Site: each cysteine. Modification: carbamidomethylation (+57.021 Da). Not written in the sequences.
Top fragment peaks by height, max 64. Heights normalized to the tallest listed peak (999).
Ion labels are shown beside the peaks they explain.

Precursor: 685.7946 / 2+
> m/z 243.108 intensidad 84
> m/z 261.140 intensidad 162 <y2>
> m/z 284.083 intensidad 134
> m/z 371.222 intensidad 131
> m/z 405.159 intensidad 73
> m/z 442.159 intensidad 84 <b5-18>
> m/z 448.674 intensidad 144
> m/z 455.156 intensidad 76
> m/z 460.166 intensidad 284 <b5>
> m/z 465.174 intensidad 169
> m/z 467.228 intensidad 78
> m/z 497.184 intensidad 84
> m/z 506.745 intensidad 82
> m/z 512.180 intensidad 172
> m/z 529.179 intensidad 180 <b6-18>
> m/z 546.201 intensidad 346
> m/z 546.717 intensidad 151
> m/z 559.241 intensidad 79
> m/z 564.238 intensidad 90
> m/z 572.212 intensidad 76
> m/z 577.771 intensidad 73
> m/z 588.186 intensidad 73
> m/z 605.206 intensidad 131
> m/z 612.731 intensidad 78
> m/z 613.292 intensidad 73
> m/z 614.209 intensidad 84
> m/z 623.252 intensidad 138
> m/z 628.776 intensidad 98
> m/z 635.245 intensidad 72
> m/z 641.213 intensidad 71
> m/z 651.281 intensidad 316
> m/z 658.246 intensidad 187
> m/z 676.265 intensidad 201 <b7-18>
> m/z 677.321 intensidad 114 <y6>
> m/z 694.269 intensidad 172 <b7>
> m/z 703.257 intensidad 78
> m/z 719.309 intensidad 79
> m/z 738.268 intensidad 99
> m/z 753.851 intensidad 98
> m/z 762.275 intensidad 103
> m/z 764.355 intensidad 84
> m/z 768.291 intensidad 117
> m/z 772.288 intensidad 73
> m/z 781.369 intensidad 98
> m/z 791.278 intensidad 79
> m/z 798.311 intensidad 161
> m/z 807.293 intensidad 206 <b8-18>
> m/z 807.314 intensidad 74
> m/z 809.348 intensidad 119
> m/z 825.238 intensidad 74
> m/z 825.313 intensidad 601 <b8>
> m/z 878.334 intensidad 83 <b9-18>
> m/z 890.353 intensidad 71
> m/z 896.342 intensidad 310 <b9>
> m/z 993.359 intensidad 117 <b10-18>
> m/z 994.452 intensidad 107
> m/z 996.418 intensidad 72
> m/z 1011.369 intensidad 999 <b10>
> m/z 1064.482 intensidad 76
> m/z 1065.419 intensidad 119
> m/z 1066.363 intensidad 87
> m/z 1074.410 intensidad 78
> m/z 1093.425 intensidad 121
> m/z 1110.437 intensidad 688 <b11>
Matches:
- DGTDASFMADVIE (confidence 0.99)
PTMs: none | Formula: C57H87N13O24S | Calculated monoisotopic mass: 1369.5708 Da | Precursor error: +2.8 ppm | Explained intensity: 44% | Bond coverage: 6 of 12 | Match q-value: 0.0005 | Source protein: Thioredoxin (CCNA_00109, A0A0H3C5Z7) | Protein's organism: Caulobacter vibrioides | Termini: one end was not made by the enzyme | Residues the ladder does not order: D1-A5, S6-F7, I12-E13

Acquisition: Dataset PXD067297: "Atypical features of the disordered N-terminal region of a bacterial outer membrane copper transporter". Organism of origin: Caulobacter vibrioides NA1000. Sample conditions: strain: NA1000; medium: PYE. The digest was prepared with trypsin. Data were collected on timsTOF Pro.